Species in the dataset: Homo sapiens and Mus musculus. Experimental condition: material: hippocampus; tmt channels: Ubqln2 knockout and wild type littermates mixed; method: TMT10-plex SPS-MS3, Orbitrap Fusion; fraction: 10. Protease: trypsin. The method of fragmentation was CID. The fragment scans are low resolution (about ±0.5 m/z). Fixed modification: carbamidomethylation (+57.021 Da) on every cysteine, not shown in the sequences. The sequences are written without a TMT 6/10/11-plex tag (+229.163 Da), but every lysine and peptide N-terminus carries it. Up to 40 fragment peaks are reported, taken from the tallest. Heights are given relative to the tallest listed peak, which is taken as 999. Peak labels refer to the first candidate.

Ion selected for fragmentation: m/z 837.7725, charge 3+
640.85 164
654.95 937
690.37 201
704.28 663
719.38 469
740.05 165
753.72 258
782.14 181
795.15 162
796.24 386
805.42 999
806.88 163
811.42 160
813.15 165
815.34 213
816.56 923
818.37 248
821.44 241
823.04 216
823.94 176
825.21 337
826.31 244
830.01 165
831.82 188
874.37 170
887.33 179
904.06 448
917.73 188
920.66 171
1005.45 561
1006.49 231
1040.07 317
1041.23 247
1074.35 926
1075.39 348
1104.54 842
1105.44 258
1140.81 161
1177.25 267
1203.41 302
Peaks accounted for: 805.42 (y8+), 654.95 (b10++), 1074.35 (b8+), 1104.54 (y11+), 704.28 (y7+), 1005.45 (y10+), 719.38 (y14++), 1075.39 (b8+ iso1), 1203.41 (y12+), 753.72 (b12++), 1105.44 (y11+ iso1), 1006.49 (y10+ iso1), 831.82 (parent-H2O+++), 887.33 (y9-NH3+), 874.37 (b6+), 1140.81 (b20++)
Proposed sequence: MNTINAAEPHVVTVTMNGVAGR [fairly confident, 90%]
Mods: only the fixed ones; Elemental formula: C103[13C]4H180N31[15N]O33S2; Bond coverage: 8 of 21; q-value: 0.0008; Residues the ladder does not order: M1-A6, A7-E8, P9-H10, T13-V14, M16-A20, G21-R22